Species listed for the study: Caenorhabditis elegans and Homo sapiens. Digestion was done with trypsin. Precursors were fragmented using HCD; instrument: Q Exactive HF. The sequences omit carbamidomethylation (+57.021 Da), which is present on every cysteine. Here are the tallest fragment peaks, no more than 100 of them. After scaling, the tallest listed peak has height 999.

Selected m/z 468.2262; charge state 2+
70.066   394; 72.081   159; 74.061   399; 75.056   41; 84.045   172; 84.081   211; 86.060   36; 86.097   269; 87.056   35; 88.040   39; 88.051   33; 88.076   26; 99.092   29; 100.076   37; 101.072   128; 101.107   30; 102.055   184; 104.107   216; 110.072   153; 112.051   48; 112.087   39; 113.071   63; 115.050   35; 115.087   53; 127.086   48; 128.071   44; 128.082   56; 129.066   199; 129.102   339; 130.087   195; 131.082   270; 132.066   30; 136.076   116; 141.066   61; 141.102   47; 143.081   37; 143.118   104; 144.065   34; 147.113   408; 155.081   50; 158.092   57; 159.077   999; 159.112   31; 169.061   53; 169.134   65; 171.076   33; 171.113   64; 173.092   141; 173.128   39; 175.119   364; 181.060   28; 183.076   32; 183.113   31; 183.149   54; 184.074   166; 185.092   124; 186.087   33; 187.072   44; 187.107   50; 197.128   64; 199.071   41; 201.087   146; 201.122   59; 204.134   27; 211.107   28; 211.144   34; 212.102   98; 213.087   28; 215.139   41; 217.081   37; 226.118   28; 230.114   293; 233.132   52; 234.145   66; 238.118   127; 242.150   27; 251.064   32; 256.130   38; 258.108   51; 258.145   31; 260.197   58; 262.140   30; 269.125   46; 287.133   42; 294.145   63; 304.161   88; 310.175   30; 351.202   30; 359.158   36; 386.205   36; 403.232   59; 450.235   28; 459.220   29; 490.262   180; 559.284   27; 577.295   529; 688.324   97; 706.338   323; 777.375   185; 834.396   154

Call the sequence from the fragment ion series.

Since the precursor at m/z 468.2262 has charge 2+, its neutral mass is 934.438 Da.

We read the y series from the C-terminus, starting from water plus a proton (19.018):
y1 175.119: +156.101 = R
y2 304.161: +129.042 = E
y3 403.232: +99.071 = V
y4 490.262: +87.030 = S
y5 577.295: +87.033 = S
y6 706.338: +129.043 = E
y7 777.375: +71.037 = A
y8 834.396: +57.021 = G
Last y -> MH+ (whole peptide): 101.05 = T

b series, read from the N-terminus, beginning at a proton (1.007):
b2 159.077: +158.070 = perhaps A + S, or G + T (order unknown)
b3 230.114: +71.037 = A
b4 359.158: +129.044 = E

The peptide assignment is TGAESSVER, for which the calculated mass is 934.436 Da.

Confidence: very high
Annotation: y1 +R (175.119) | y2 +E (304.161) | y3 +V (403.232) | y4 +S (490.262) | y5 +S (577.295) | y6 +E (706.338) | y7 +A (777.375) | y8 +G (834.396) | b2 +TG (159.077) | b3 +A (230.114) | b4 +E (359.158) | y1-NH3 (158.092) | y2-NH3 (287.133) | y3-NH3 (386.205) | y5-H2O (559.284) | y6-H2O (688.324) | b2-H2O (141.066) | b3-H2O (212.102) | a1 (74.061) | a2 (131.082) | p-H2O²⁺ (459.220) | internal GA-CO (101.072) | internal GA (129.066) | internal SV-CO (159.112) | internal AE-CO (173.092) | internal AE-H2O (183.076) | internal SV (187.107) | internal ES-H2O (199.071) | internal AE (201.087) | internal ES (217.081) | internal GAE (258.108) | immonium V (72.081) | immonium E-H2O (84.045) | immonium E (102.055) | immonium R-NH3 (112.087)